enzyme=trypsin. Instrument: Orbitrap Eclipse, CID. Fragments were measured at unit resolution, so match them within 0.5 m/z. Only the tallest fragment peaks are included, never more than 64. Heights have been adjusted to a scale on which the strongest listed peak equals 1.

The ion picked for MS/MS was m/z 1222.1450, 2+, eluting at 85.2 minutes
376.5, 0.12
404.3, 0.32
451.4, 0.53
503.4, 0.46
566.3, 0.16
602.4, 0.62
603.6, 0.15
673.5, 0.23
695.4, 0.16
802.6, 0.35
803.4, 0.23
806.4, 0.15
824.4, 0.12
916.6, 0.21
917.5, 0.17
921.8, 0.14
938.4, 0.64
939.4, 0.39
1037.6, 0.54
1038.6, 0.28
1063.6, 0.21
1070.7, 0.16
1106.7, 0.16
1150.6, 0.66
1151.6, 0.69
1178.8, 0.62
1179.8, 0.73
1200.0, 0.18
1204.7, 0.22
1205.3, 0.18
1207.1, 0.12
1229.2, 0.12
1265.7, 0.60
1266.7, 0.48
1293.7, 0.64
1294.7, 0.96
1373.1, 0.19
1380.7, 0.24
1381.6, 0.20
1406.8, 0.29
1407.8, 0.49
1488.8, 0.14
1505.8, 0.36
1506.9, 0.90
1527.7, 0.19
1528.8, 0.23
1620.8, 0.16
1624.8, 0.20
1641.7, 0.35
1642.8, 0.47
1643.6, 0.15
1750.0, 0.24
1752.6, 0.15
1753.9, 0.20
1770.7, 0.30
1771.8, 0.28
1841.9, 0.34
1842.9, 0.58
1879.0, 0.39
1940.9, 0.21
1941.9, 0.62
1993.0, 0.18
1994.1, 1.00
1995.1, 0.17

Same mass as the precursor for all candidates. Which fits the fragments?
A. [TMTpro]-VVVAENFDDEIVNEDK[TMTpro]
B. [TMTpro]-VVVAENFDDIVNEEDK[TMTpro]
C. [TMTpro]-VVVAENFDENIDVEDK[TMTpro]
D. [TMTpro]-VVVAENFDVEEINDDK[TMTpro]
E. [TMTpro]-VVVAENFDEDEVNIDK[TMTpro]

[TMTpro]-VVVAENFDDIVNEEDK[TMTpro], listed as B.

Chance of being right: 0.99
Identified fragments: 451.4 is y1; 566.3 is y2; 695.4 is y3; 824.4 is y4; 938.4 is y5; 1037.6 is y6; 1150.6 is y7; 1265.7 is y8; 1380.7 is y9; 1527.7 is y10; 1641.7 is y11; 1770.7 is y12; 1841.9 is y13; 921.8 is y13++; 1940.9 is y14; 404.3 is b1; 503.4 is b2; 602.4 is b3; 673.5 is b4; 802.6 is b5; 916.6 is b6; 1063.6 is b7; 1178.8 is b8; 1293.7 is b9; 1406.8 is b10; 1505.8 is b11; 1993.0 is b15; 806.4 is y4-H2O; 1624.8 is y11-NH3; 1753.9 is y12-NH3; 1488.8 is b11-NH3; 376.5 is a1; 603.6 is b3 13C; 939.4 is y5 13C; 1038.6 is y6 13C; 1266.7 is y8 13C; 1381.6 is y9 13C; 1771.8 is y12 13C